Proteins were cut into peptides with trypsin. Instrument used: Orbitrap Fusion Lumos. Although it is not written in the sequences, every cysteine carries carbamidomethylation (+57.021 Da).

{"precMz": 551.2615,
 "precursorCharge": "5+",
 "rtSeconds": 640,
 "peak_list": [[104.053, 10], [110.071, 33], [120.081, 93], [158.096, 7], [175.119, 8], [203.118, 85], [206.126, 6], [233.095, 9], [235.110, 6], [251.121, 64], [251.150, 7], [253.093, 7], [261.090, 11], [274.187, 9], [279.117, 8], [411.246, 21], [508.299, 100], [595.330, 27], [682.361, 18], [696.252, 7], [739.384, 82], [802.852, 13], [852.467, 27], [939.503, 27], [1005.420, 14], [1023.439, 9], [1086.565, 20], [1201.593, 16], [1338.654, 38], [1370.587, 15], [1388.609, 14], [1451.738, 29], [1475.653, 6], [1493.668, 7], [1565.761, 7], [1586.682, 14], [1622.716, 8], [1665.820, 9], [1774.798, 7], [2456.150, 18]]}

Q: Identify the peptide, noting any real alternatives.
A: FMEENEGHIVDIHDFSLGSSPHVR
Conf.: 0.99

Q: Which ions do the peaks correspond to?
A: 175.119 (y1), 274.187 (y2), 411.246 (y3), 206.126 (y3^2+), 508.299 (y4), 595.330 (y5), 682.361 (y6), 739.384 (y7), 852.467 (y8), 939.503 (y9), 1086.565 (y10), 1201.593 (y11), 1338.654 (y12), 1451.738 (y13), 1665.820 (y15), 279.117 (b2), 2456.150 (y22-H2O), 251.121 (a2), 233.095 (internal ME-CO), 235.110 (internal FS), 251.150 (internal HI), 253.093 (internal HD), 261.090 (internal ME), 104.053 (imm M), 110.071 (imm H), 120.081 (imm F)

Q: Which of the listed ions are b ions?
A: b2.

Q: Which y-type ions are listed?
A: y1, y2, y3, y4, y5, y6, y7, y8, y9, y10, y11, y12, y13 and y15.

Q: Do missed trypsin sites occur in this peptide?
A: No.